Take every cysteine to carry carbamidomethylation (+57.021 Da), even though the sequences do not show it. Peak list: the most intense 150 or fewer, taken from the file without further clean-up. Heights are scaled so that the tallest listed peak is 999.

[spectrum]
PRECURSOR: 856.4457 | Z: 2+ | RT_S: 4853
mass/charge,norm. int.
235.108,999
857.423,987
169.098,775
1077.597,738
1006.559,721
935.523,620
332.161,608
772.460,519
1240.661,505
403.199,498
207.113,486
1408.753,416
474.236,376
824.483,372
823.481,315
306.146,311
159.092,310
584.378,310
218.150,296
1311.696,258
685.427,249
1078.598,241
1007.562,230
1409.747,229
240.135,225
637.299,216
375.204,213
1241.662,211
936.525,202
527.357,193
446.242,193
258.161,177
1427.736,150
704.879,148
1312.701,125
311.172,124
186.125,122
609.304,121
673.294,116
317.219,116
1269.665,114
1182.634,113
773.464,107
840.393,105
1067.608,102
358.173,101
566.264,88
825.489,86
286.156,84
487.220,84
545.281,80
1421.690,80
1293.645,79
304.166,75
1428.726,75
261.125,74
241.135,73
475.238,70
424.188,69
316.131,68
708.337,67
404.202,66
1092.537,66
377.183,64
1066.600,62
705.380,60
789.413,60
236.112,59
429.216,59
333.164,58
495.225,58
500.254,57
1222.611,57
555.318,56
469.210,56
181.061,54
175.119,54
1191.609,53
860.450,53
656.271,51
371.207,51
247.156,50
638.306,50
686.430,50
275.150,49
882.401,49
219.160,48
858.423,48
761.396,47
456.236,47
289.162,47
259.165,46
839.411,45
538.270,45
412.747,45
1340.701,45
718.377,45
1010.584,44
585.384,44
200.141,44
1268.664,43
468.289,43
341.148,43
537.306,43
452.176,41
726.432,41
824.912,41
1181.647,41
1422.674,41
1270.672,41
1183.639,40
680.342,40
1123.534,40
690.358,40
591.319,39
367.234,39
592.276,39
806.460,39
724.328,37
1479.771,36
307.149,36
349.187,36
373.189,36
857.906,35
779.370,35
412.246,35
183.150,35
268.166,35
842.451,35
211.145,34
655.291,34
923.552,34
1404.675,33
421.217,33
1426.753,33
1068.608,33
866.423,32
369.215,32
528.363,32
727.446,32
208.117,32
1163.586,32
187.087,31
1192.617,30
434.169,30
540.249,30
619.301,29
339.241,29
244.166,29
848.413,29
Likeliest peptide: WVSASN[+0.9840]GSVPPGAVLGGR
Assignment confidence: 0.45
Measured neutral mass: 1710.877 Da
Explained peaks: y9 823.481, imm(W) 159.092, a2 258.161, b2 286.156, y12 1066.600, y1 175.119, y3 289.162, a2 isotope 259.165, y14 1268.664, y8 726.432, y13²⁺ 591.319, y9-NH3 806.460, b3 373.189, y9²⁺ 412.246

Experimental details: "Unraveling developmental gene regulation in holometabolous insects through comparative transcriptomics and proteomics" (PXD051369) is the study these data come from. The specimen is from Bombyx mori. Experimental condition: material: whole animal; time: pupa, day 3 post-pupation; stage: pupa. The protein sample was treated with trypsin for digestion. Fragment spectra were generated by HCD and measured on Orbitrap Exploris 480.